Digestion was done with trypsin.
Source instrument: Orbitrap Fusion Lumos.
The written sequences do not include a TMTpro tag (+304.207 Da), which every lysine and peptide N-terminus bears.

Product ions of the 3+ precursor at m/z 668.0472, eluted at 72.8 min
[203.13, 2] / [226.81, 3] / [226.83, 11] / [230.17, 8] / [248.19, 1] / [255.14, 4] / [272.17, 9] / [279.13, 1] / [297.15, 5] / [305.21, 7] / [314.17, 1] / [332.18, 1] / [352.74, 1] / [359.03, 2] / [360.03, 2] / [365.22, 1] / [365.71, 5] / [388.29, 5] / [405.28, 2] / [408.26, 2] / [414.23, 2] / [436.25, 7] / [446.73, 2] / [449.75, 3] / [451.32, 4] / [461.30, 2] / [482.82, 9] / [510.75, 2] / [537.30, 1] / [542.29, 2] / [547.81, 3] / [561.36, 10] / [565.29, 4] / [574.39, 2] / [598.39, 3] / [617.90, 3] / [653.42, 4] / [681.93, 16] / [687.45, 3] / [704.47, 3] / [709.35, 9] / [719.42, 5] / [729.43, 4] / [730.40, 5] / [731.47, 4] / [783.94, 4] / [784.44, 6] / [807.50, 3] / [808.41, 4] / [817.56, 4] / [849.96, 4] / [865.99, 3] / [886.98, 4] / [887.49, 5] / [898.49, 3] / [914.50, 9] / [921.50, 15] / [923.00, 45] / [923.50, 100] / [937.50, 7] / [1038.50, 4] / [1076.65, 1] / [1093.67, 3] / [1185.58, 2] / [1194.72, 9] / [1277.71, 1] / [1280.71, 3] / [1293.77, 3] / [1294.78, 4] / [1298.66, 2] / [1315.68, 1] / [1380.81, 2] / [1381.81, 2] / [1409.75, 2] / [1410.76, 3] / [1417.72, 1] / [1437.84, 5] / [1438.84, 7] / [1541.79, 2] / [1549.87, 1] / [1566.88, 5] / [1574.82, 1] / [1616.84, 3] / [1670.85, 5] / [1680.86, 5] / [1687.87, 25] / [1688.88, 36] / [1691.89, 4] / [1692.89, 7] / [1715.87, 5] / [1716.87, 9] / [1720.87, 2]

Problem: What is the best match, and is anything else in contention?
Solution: MQ[+0.9840]GSVTEFLKPR
ID confidence: very strong, 99%
Could also be: n/a

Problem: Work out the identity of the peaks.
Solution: 255.14 -> y2-NH3; 272.17 -> y2; 305.21 -> tag ion; 352.74 -> y3^2+; 408.26 -> a1; 436.25 -> b1; 482.82 -> y5^2+; 537.30 -> a2; 565.29 -> b2; 687.45 -> y3-NH3; 704.47 -> y3; 709.35 -> b4; 719.42 -> y10^2+; 783.94 -> y11^2+; 784.44 -> y11^2+ isotope; 808.41 -> b5; 817.56 -> y4; 865.99 -> b10^2+; 1038.50 -> b7; 1093.67 -> y6; 1185.58 -> b8; 1194.72 -> y7; 1293.77 -> y8; 1294.78 -> y8 isotope; 1298.66 -> b9; 1380.81 -> y9; 1381.81 -> y9 isotope; 1437.84 -> y10; 1438.84 -> y10 isotope; 1566.88 -> y11

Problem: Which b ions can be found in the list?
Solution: b1, b2, b4, b5, b7, b8, b9 and b10.

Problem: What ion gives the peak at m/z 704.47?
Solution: That's y3 at m/z 704.47, in other words the last 3 residues (KPR), charge 1+.